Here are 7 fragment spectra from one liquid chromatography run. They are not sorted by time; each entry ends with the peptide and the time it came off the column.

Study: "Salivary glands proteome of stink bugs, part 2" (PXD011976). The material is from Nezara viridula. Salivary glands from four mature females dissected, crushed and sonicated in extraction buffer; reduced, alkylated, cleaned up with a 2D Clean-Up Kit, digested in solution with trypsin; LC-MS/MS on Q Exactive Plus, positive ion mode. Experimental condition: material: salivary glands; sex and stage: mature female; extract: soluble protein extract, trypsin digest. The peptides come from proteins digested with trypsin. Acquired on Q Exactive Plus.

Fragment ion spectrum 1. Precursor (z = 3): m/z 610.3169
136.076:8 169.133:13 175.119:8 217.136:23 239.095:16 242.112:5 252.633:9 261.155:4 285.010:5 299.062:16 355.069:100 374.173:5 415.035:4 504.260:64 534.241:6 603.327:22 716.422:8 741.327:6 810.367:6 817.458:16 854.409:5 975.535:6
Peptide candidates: {"IMEYFGISATLVPTMR": "99%"}
Annotated peaks:
m/z 504.260: y_4
m/z 217.136: a_2
m/z 603.327: y_5
m/z 817.458: y_7
m/z 252.633: y_4(2+)
m/z 136.076: imm. Y
m/z 175.119: y_1
m/z 975.535: y_9
m/z 741.327: b_6
m/z 374.173: b_3
m/z 854.409: b_7
Eluted at 54.9 min

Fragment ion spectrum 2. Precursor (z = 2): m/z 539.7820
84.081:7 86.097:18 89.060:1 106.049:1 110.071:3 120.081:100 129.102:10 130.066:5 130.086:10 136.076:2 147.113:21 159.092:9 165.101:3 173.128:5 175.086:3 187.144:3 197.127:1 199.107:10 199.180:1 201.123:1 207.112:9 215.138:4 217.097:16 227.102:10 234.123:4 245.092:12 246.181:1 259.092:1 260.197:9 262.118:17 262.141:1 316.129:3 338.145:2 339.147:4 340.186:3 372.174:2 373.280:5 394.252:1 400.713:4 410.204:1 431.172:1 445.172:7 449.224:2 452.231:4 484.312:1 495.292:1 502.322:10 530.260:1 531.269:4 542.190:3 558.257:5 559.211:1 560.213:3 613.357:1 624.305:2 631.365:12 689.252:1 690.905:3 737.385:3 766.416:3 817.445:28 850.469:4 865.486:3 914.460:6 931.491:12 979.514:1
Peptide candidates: {"FNWEEIIK": "99%"}
Annotated peaks:
m/z 120.081: imm. F
m/z 817.445: y_6
m/z 147.113: y_1
m/z 86.097: imm. L/I
m/z 262.118: b_2
m/z 631.365: y_5
m/z 245.092: b_2-NH3
m/z 931.491: y_7
m/z 130.086: y_1-NH3
m/z 129.102: y_1-H2O
m/z 502.322: y_4
m/z 260.197: y_2
m/z 159.092: imm. W
m/z 84.081: imm. K-NH3
m/z 445.172: int(WEE)
m/z 914.460: y_7-NH3
m/z 558.257: int(WEEI)
m/z 373.280: y_3
m/z 234.123: a_2
m/z 400.713: y_6-NH3(2+)
m/z 531.269: parent-NH3(2+)
m/z 316.129: int(WE)
m/z 560.213: b_4-NH3
m/z 372.174: int(EEI)
m/z 431.172: b_3-NH3
m/z 559.211: int(NWEE)
m/z 484.312: y_4-H2O
m/z 613.357: y_5-H2O
m/z 259.092: int(EE)
m/z 689.252: b_5-NH3
Eluted at 46.9 min

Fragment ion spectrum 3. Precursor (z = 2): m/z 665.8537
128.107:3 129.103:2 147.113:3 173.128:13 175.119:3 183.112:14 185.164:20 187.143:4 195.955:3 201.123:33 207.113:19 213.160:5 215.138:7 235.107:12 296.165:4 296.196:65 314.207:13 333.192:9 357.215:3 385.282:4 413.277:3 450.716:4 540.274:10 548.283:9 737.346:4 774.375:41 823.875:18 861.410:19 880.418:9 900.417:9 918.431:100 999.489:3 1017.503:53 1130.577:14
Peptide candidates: {"VTIVGSPESQWK": "99%"}
Annotated peaks:
m/z 918.431: y_8
m/z 296.196: b_3-H2O
m/z 1017.503: y_9
m/z 774.375: y_6
m/z 201.123: b_2
m/z 185.164: int(IV-CO)
m/z 861.410: y_7
m/z 1130.577: y_10
m/z 183.112: b_2-H2O
m/z 314.207: b_3
m/z 173.128: a_2
m/z 900.417: y_8-H2O
m/z 548.283: y_4
m/z 333.192: y_2
m/z 215.138: int(TI)
m/z 213.160: int(IV)
m/z 187.143: int(TI-CO)
m/z 385.282: a_4
m/z 450.716: y_8-H2O(2+)
m/z 999.489: y_9-H2O
m/z 147.113: y_1
m/z 413.277: b_4
m/z 357.215: int(IVGS)
m/z 129.103: y_1-H2O
Eluted at 29.3 min

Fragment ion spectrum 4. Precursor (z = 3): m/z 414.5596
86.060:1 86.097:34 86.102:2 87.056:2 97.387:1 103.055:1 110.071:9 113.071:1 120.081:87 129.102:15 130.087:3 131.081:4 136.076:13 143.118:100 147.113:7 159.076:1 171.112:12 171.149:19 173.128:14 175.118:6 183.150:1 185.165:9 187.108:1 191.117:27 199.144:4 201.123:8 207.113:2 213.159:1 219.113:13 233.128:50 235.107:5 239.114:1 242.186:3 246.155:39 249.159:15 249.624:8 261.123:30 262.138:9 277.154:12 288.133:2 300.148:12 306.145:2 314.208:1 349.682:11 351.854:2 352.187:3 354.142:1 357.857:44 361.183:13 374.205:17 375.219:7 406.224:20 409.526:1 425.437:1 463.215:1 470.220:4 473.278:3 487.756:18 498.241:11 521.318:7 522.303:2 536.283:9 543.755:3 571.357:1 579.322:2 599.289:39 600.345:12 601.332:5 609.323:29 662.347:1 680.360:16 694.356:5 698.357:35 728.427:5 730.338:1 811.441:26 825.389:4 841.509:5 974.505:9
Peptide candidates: {"GIPYLVTHDAR": "99%"}
Annotated peaks:
m/z 143.118: a_2
m/z 233.128: int(PY-CO)
m/z 357.857: y_9(3+)
m/z 599.289: y_5
m/z 246.155: y_2
m/z 698.357: y_6
m/z 86.097: imm. L/I
m/z 261.123: int(PY)
m/z 811.441: y_7
m/z 406.224: y_7(2+)
m/z 487.756: y_8(2+)
m/z 374.205: int(IPY)
m/z 249.159: int(YL-CO)
m/z 173.128: int(VT-CO)
m/z 136.076: imm. Y
m/z 361.183: y_3
m/z 171.112: b_2
m/z 277.154: int(YL)
m/z 300.148: y_5(2+)
m/z 498.241: y_4
m/z 349.682: y_6(2+)
m/z 974.505: y_8
m/z 536.283: y_9(2+)
m/z 110.071: imm. H
m/z 185.165: int(LV-CO)
m/z 249.624: y_4(2+)
m/z 201.123: int(VT)
m/z 175.118: y_1
m/z 473.278: int(PYLV)
m/z 213.159: int(LV)
m/z 354.142: int(THD)
m/z 239.114: int(TH)
m/z 314.208: int(LVT)
Probably mixed in: GTFNMDEFKR/3 at m/z 415.53, with b_2 159.076, b_3 306.145, y_4 579.322, y_5 694.356, y_6 825.389
Eluted at 27.5 min

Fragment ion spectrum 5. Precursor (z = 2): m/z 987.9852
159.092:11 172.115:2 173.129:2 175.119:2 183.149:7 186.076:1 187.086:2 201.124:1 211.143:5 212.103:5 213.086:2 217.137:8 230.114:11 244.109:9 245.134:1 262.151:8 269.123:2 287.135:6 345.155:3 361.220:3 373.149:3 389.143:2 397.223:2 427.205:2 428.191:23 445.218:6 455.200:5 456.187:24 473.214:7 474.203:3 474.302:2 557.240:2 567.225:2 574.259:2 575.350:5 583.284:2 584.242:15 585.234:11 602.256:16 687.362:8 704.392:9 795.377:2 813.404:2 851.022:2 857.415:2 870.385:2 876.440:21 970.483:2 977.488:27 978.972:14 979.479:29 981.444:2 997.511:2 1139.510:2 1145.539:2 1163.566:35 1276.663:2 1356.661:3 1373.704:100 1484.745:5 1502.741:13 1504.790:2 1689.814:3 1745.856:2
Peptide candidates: {"QTGWEPIWTGDETLVSR": "99%"}
Annotated peaks:
m/z 1373.704: y_12
m/z 1163.566: y_10
m/z 979.479: parent-H2O(2+)+i
m/z 977.488: y_9
m/z 456.187: b_4-NH3
m/z 876.440: y_8
m/z 602.256: b_5
m/z 584.242: b_5-H2O
m/z 978.972: parent-H2O(2+)
m/z 1502.741: y_13
m/z 585.234: b_5-NH3
m/z 230.114: b_2
m/z 159.092: imm. W
m/z 244.109: int(GW)
m/z 704.392: y_6
m/z 262.151: y_2
m/z 687.362: y_12(2+)
m/z 473.214: b_4
m/z 183.149: int(PI-CO)
m/z 287.135: b_3
m/z 445.218: a_4
m/z 211.143: int(PI)
m/z 455.200: b_4-H2O
m/z 575.350: y_5
m/z 1484.745: y_13-H2O
m/z 212.103: b_2-H2O
m/z 373.149: int(GWE)
m/z 361.220: y_3
m/z 345.155: int(TGW)
m/z 175.119: y_1
m/z 1745.856: y_15
m/z 397.223: int(PIW)
m/z 213.086: b_2-NH3
m/z 1139.510: b_10-NH3
m/z 474.302: y_4
m/z 981.444: b_8-NH3
m/z 574.259: a_5
m/z 269.123: b_3-H2O
Eluted at 46.9 min

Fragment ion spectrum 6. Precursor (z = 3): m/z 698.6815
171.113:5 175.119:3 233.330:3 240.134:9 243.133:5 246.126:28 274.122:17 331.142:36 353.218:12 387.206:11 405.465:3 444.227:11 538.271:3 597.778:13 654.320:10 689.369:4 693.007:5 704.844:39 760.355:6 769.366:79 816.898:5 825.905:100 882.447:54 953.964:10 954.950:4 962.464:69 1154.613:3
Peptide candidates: {"GIC(+57.02)LLETIFNEDREQTR": "99%"}
Annotated peaks:
m/z 825.905: y_13(2+)
m/z 769.366: y_12(2+)
m/z 962.464: y_15(2+)
m/z 882.447: y_14(2+)
m/z 704.844: y_11(2+)
m/z 331.142: b_3
m/z 246.126: int(IC(+57.02)-CO)
m/z 274.122: int(IC(+57.02))
m/z 597.778: y_9(2+)
m/z 444.227: b_4
m/z 387.206: int(IC(+57.02)L)
m/z 654.320: y_10(2+)
m/z 760.355: y_12-H2O(2+)
m/z 171.113: b_2
m/z 816.898: y_13-H2O(2+)
m/z 693.007: parent-NH3(3+)
m/z 243.133: int(LE)
m/z 689.369: y_5
m/z 175.119: y_1
Eluted at 50.8 min

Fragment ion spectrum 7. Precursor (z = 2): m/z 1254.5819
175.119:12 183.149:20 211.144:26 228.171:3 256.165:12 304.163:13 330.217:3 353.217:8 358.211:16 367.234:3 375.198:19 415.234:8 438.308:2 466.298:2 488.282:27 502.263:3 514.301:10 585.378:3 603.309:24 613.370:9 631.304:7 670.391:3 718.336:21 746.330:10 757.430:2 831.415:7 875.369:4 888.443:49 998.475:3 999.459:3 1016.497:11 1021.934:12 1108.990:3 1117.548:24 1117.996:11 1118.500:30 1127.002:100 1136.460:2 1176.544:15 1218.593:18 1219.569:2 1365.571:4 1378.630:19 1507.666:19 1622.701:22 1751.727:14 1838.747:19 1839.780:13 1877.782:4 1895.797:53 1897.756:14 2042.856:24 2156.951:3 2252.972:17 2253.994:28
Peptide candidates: {"GVVPLFGSEDEC(+57.02)TTQGLDDLAER": "99%"}
Annotated peaks:
m/z 1127.002: y_20(2+)
m/z 1895.797: y_17
m/z 888.443: y_8
m/z 1118.500: y_20-NH3(2+)
m/z 2253.994: y_20+i
m/z 488.282: y_4
m/z 211.144: int(PL)
m/z 2042.856: y_18
m/z 1117.548: y_10
m/z 603.309: y_5
m/z 1622.701: y_14
m/z 718.336: y_6
m/z 183.149: int(PL-CO)
m/z 1378.630: y_12
m/z 1507.666: y_13
m/z 375.198: y_3
m/z 1218.593: y_11
m/z 2252.972: y_20
m/z 358.211: int(PLF)
m/z 1176.544: y_21(2+)
m/z 1751.727: y_15
m/z 304.163: y_2
m/z 175.119: y_1
m/z 1021.934: y_18(2+)
m/z 256.165: b_3
m/z 1016.497: y_9
m/z 1117.996: y_20-H2O(2+)
m/z 613.370: b_6
m/z 415.234: int(PLFG)
m/z 353.217: b_4
m/z 631.304: int(PLFGSE)
m/z 831.415: y_7
m/z 1877.782: y_17-H2O
m/z 502.263: int(PLFGS)
m/z 228.171: a_3
m/z 670.391: b_7
m/z 585.378: a_6
m/z 466.298: b_5
m/z 757.430: b_8
m/z 438.308: a_5
Eluted at 47.5 min